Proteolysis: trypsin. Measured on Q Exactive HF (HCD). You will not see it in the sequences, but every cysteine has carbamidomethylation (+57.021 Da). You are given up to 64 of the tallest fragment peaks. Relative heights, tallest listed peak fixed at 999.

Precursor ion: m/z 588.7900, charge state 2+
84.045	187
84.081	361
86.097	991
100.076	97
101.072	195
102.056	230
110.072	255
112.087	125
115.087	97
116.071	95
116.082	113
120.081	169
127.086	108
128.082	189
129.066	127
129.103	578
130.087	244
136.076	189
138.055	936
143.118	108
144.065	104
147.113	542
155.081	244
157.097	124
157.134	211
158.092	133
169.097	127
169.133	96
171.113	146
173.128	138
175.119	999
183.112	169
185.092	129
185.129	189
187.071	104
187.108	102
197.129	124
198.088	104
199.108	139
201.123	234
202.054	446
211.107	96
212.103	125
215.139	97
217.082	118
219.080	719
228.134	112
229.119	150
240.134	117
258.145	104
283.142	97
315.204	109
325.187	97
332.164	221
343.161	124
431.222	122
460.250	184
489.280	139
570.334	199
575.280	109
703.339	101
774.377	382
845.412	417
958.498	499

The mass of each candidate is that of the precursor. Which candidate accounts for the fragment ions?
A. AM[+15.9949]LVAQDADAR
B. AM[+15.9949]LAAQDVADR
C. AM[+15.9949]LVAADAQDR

Option B. b and y ions matched to peaks: 5 for A, 9 for B and 5 for C.

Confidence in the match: 99%
Marked peaks:
84.045,imm(Q-NH3)
86.097,imm(L/I)
101.072,imm(Q)
112.087,imm(R-NH3)
155.081,b(2)-CH4SO+
158.092,y(1)-NH3+
175.119,y(1)+
219.080,b(2)+
332.164,b(3)+
343.161,internal QDV
460.250,y(4)+
575.280,y(5)+
703.339,y(6)+
774.377,y(7)+
845.412,y(8)+
958.498,y(9)+